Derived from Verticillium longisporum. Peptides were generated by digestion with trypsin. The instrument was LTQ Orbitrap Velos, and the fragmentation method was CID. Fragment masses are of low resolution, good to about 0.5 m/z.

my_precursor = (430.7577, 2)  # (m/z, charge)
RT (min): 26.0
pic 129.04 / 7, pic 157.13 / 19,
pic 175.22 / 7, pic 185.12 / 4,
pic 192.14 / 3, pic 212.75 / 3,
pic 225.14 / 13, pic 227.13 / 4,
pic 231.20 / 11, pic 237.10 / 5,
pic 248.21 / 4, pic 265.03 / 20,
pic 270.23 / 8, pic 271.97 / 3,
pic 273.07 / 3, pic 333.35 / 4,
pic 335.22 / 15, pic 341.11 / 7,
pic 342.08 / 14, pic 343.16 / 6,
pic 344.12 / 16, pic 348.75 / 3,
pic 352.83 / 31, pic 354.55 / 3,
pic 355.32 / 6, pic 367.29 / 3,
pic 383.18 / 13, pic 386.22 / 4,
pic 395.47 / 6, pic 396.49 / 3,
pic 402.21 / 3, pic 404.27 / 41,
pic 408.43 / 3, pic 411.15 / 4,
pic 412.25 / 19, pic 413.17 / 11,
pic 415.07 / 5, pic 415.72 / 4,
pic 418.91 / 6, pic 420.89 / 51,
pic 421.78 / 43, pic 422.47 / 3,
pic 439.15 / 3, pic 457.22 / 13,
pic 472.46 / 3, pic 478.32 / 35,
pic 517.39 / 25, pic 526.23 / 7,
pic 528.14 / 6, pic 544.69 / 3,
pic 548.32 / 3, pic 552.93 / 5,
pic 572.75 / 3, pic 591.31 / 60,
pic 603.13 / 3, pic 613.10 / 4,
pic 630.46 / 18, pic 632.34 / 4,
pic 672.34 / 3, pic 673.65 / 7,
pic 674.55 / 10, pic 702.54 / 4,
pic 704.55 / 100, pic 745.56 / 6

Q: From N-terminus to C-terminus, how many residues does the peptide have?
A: 8 amino acid residues.

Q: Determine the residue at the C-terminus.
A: Lysine, written K.

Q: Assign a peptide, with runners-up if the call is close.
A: GVLIE[Methyl]STK
Assignment confidence: 90%

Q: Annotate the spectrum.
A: {"248.21": "y_2", "335.22": "y_3", "478.32": "y_4", "591.31": "y_5", "704.55": "y_6", "352.83": "y_6++", "157.13": "b_2", "270.23": "b_3", "383.18": "b_4", "231.20": "y_2-NH3", "355.32": "a_4"}

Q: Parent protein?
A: Rhamnogalacturonase A/B/Epimerase-like pectate lyase domain-containing protein (BN1708_007147, A0A0G4MRA7), residues 626 to 633 (shared; other genes: 4).

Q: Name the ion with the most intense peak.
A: Identity of m/z 704.55: y_6 - the last 6 residues (LIESTK), charge 1+.